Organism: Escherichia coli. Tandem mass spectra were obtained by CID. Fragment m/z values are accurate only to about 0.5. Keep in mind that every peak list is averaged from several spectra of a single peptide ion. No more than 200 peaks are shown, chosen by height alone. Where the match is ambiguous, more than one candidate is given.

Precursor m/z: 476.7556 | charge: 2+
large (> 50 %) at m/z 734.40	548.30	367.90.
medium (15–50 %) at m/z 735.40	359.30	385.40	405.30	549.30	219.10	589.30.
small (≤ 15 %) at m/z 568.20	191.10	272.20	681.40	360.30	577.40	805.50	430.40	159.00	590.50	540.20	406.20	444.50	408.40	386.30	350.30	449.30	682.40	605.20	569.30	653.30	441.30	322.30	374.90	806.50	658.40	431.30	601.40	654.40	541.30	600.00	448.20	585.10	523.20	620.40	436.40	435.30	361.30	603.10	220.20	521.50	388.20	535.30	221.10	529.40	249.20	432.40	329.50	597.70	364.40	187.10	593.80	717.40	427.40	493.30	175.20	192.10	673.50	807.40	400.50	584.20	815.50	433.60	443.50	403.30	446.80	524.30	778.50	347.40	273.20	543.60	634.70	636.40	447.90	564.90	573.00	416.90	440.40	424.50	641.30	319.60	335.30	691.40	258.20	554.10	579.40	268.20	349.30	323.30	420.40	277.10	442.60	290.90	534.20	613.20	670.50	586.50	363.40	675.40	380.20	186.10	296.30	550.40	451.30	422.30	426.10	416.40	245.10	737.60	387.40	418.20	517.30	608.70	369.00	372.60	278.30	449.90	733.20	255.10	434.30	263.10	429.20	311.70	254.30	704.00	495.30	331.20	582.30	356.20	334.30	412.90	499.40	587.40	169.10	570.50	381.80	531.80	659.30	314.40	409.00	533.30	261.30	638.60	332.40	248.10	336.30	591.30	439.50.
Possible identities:
1) FAWYLPR	0.99
Modified residues: none
Theoretical neutral mass: 951.4967 Da
Explained intensity: 64%
Protein: Sulfate transporter CysZ (cysZ, P0A6J3)
Residues: 143-149
Taxon: Escherichia coli
Order taken from the database: P6-R7
Peak assignments: 191.10 is a2 | 219.10 is b2 | 272.20 is y2 | 367.90 is y5++ | 385.40 is y3 | 386.30 is y3 isotope | 405.30 is b3 | 406.20 is b3 isotope | 548.30 is y4 | 549.30 is y4 isotope | 568.20 is b4 | 569.30 is b4 isotope | 681.40 is b5 | 682.40 is b5 isotope | 734.40 is y5 | 735.40 is y5 isotope | 805.50 is y6 | 806.50 is y6 isotope